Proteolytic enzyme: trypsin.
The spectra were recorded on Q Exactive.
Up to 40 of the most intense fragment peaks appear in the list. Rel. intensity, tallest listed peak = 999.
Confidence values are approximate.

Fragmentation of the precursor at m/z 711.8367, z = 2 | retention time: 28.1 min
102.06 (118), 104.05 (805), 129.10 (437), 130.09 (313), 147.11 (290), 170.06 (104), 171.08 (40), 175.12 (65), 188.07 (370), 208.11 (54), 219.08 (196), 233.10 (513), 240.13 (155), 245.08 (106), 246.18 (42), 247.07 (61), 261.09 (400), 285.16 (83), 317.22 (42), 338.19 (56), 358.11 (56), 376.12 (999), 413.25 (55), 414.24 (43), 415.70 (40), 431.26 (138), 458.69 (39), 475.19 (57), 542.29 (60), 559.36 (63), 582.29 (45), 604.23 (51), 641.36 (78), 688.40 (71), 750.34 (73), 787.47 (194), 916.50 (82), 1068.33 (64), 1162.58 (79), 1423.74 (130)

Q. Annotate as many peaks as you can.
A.
  147.11 y1
  246.18 y2
  317.22 y3
  431.26 y4
  559.36 y5
  688.40 y6
  787.47 y7
  1162.58 y10
  261.09 b2
  376.12 b3
  129.10 y1-H2O
  130.09 y1-NH3
  413.25 y4-H2O
  414.24 y4-NH3
  358.11 b3-H2O
  233.10 a2
  219.08 int. DM-CO
  245.08 int. ED
  247.07 int. DM
  285.16 int. NAV
  475.19 int. DMEV
  102.06 Imm-E
  104.05 Imm-M

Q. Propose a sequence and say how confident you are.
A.
1. MEDMEVEKNAVK, near certain, 99%